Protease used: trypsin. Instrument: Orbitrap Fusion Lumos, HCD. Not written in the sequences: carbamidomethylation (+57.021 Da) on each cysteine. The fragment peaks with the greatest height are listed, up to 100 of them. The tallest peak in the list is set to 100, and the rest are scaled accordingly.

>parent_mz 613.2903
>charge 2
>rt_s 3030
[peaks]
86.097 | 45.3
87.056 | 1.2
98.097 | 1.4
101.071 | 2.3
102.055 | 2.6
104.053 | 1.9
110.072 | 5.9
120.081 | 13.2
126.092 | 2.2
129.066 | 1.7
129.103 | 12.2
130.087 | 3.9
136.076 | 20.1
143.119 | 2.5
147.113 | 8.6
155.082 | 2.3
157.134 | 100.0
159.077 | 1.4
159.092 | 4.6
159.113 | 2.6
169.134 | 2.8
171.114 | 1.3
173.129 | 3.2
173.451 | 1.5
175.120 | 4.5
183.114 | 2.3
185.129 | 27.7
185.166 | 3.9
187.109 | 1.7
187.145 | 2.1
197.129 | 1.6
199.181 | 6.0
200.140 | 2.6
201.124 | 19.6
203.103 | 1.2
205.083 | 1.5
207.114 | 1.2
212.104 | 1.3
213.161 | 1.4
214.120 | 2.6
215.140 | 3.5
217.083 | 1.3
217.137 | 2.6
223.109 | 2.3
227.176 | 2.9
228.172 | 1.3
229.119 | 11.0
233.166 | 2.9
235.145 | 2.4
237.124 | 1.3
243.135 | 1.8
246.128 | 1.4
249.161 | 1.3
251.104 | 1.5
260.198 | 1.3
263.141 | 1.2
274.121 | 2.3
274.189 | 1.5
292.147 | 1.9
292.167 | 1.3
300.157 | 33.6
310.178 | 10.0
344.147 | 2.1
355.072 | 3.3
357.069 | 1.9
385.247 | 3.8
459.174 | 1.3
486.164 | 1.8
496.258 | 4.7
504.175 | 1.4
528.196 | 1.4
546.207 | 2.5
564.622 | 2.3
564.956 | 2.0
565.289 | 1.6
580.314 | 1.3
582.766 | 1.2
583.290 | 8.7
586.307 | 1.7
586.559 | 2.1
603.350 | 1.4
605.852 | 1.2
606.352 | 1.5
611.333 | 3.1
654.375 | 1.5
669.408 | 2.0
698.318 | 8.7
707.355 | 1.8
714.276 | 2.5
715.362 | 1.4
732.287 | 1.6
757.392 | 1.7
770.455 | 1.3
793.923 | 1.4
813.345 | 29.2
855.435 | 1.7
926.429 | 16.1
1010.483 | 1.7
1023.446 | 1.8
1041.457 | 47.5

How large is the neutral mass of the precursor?
The neutral mass is 1224.566 Da, from (m/z − 1.00728) × 2.

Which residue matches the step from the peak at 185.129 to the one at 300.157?
For a gap of 115.028, the match is aspartate (D), with residue mass 115.027.

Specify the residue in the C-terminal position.
Lysine (K).

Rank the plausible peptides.
#1 ALDIDDSWYK - 99%

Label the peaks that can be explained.
y1 (147.113), y2 (310.178), y3 (496.258), y4 (583.290), y5 (698.318), y6 (813.345), y7 (926.429), y8 (1041.457), b2 (185.129), b3 (300.157), y1-H2O (129.103), y1-NH3 (130.087), y2-H2O (292.167), y8-H2O (1023.446), a2 (157.134), internal-LD-CO (201.124), internal-LD (229.119), internal-SW (274.121), internal-DID (344.147), internal-DIDD (459.174), internal-DDSW (504.175), Imm-L/I (86.097), Imm-Y (136.076), Imm-W (159.092)

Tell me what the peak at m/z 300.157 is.
At m/z 300.157 the ion is b3, which denotes the first 3 residues (ALD), charge 1+.